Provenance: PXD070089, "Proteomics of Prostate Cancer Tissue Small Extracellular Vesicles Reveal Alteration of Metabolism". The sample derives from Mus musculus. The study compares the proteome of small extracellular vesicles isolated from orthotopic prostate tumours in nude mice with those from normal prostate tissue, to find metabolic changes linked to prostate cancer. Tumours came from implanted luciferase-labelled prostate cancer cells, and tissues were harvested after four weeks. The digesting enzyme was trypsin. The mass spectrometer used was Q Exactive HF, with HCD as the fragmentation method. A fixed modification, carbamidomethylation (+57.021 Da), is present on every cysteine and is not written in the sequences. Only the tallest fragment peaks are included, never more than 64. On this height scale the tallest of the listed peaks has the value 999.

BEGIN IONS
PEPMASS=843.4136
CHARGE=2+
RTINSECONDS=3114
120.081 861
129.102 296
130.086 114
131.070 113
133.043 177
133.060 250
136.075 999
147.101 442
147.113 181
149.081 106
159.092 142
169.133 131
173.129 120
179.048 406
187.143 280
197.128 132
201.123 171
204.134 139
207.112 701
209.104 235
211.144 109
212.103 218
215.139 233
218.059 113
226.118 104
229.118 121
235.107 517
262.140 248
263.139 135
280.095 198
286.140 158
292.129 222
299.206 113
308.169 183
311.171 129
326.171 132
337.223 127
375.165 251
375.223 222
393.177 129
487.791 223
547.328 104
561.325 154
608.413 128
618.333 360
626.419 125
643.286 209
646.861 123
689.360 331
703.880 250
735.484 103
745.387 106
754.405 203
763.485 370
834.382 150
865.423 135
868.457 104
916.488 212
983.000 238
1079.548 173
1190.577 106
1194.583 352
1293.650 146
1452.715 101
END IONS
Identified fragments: 147.11: y1 +K; 262.14: y2 +D; 375.22: y3 +L; 618.33: y5 +GW; 689.36: y6 +A; 916.49: y8 +NI; 1079.55: y9 +Y; 1194.58: y10 +D; 1293.65: y11 +V; 235.11: b2 +YA; 292.13: b3 +G; 393.18: b4 +T; 129.10: y1-H2O; 130.09: y1-NH3; 375.17: b4-H2O; 207.11: a2; 136.08: immonium Y; 159.09: immonium W
Top candidate: YAGTVDYNIAGWLDK
Confidence: confident
Modified residues: none
Monoisotopic mass: 1684.8097 Da
Precursor error: +1.8 ppm
Bonds covered: 11 of 14
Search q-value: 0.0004
Measured neutral mass: 1684.813 Da
Specificity: one end was not made by the enzyme
Order taken from the database: Y1-A2, N8-I9, G11-W12